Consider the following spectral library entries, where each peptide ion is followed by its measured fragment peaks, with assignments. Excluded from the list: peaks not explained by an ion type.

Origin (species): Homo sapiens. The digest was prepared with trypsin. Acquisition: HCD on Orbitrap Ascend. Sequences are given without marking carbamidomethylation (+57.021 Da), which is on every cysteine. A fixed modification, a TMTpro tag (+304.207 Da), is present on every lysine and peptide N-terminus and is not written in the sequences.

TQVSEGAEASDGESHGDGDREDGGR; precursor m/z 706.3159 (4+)
- 175.119 = 227 = y1
- 274.103 = 140 = SEG internal
- 289.162 = 913 = y3
- 404.189 = 139 = y4
- 406.262 = 178 = b1
- 431.194 = 115 = y8++
- 534.320 = 652 = b2
- 605.395 = 171 = a3
- 633.389 = 708 = b3
- 702.410 = 158 = b4-H2O
- 713.291 = 121 = y14-H2O++
- 720.421 = 215 = b4
- 722.295 = 999 = y14++
- 771.298 = 113 = y15-NH3++
- 779.809 = 320 = y15++
- 823.326 = 488 = y16++
- 849.462 = 177 = b5
- 858.840 = 349 = y17++
- 906.484 = 220 = b6
- 914.357 = 125 = y18-H2O++
- 958.887 = 113 = y19++
- 977.522 = 167 = b7
- 978.397 = 126 = y20-H2O++
- 987.390 = 310 = y20++
ID confidence: almost certain, 99%